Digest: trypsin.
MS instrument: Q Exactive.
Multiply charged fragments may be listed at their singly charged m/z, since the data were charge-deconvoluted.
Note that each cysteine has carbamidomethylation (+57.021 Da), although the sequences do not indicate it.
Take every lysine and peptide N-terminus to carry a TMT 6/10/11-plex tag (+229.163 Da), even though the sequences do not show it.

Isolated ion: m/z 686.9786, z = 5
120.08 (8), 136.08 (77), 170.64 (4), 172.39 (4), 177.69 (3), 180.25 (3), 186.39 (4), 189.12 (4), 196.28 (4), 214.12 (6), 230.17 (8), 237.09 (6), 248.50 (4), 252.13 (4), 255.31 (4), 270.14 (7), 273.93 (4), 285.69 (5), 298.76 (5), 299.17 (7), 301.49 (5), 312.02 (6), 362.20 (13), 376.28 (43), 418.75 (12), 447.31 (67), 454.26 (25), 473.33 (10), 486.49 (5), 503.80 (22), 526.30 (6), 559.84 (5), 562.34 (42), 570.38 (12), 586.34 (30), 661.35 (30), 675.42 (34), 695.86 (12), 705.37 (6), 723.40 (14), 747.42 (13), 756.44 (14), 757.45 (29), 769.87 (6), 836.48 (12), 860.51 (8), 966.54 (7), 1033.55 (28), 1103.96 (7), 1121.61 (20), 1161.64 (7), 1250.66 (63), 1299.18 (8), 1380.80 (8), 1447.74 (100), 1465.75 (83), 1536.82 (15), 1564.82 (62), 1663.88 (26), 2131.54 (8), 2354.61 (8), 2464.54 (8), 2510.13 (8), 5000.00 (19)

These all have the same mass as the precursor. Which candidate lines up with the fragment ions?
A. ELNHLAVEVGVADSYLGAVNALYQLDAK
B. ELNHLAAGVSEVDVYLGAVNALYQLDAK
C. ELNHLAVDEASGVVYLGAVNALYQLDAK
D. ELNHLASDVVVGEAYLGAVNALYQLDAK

Candidate C. Looking at matched b and y ions, we get 14 for A, 14 for B, 19 for C and 14 for D.

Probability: 99%
Matched peaks: 136.08 [Y immonium], 214.12 [internal VN], 230.17 [tag ion], 299.17 [internal NAL], 362.20 [b4²⁺], 376.28 [y1], 418.75 [b5²⁺], 447.31 [y2], 454.26 [b6²⁺], 503.80 [b7²⁺], 562.34 [y3], 586.34 [b3], 661.35 [b10²⁺], 675.42 [y4], 695.86 [b11-H2O²⁺], 723.40 [b4], 836.48 [b5], 966.54 [y6], 1121.61 [b8], 1250.66 [b9], 1447.74 [b12-H2O], 1465.75 [b12], 1536.82 [y27²⁺], 1564.82 [b13], 1663.88 [b14]